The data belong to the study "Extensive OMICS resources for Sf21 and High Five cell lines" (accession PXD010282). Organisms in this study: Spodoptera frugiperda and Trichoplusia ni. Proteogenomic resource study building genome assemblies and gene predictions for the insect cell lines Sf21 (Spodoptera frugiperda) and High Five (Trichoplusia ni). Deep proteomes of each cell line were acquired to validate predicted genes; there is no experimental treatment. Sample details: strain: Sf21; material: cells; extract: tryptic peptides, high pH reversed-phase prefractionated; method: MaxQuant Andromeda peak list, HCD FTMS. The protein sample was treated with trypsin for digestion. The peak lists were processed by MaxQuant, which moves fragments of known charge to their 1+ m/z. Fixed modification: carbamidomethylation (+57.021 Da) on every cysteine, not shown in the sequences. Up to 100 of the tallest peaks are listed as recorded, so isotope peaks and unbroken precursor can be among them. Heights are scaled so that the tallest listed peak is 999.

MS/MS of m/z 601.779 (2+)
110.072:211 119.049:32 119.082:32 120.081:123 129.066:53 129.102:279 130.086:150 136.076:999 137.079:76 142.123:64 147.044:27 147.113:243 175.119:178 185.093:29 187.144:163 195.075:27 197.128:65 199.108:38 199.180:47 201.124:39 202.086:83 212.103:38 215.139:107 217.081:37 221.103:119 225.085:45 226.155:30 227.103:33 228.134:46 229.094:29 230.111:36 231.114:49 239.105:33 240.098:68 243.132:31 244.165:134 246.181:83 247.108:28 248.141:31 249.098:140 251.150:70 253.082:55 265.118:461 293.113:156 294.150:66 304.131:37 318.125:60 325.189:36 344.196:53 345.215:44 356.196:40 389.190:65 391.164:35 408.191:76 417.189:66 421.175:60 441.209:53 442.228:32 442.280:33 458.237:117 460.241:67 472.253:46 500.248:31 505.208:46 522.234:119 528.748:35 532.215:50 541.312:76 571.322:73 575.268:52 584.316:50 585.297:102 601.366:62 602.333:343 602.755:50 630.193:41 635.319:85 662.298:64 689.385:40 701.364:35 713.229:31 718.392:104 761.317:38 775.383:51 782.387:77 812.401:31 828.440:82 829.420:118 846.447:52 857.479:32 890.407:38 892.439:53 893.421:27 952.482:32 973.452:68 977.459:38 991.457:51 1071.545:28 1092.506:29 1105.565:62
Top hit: YEQFLNNM(+15.99)K [99%]
PTMs: oxidation on M8; Elemental formula: C53H79N13O17S; Monoisotopic mass: 1201.5438 Da; Intensity explained: 42%; Cleavages seen: 7 of 8; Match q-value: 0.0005; Measured neutral mass: 1201.543 Da; Residues the ladder does not order: Y1-E2
Interpreted peaks:
120.081  immonium F
129.102  y1-H2O
130.086  y1-NH3
136.076  immonium Y
137.079  immonium Y isotope
147.113  y1
265.118  a2
293.113  b2
294.150  y2
391.164  y3-NH3
408.191  y3
421.175  b3
458.237  y4-CH4SO
505.208  y4-NH3
522.234  y4
571.322  y5-CH4SO
635.319  y5
718.392  y6-CH4SO
782.387  y6
846.447  y7-CH4SO
893.421  y7-NH3